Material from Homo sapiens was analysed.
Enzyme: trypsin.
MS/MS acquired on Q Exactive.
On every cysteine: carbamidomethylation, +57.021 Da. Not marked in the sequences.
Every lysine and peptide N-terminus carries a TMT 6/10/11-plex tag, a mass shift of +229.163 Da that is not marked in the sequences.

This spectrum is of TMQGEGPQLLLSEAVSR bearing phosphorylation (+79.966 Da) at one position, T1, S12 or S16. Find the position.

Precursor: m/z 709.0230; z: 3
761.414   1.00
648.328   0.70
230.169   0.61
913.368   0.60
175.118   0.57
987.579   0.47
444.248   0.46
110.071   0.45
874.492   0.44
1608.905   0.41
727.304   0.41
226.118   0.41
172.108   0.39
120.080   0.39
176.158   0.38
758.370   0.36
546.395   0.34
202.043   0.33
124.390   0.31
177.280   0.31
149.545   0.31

ion(s): y6+ at 648.328, y7+ at 761.414 and b6+ at 913.368 | fits: T1 | does not fit: S12. For y6+ at 648.328, y7+ at 761.414 and b6+ at 913.368, T1 gives a match and placement on S16 gives none. Site = T1; peptide = T[Phospho]MQGEGPQLLLSEAVSR.

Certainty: 99%
Identified fragments: 172.108 = y3-H2O++; 175.118 = y1+; 226.118 = internal PQ; 230.169 = cleaved tag; 444.248 = b2-H3PO4+; 648.328 = y6+; 727.304 = b4+; 758.370 = b5-H3PO4+; 761.414 = y7+; 874.492 = y8+; 913.368 = b6+; 987.579 = y9+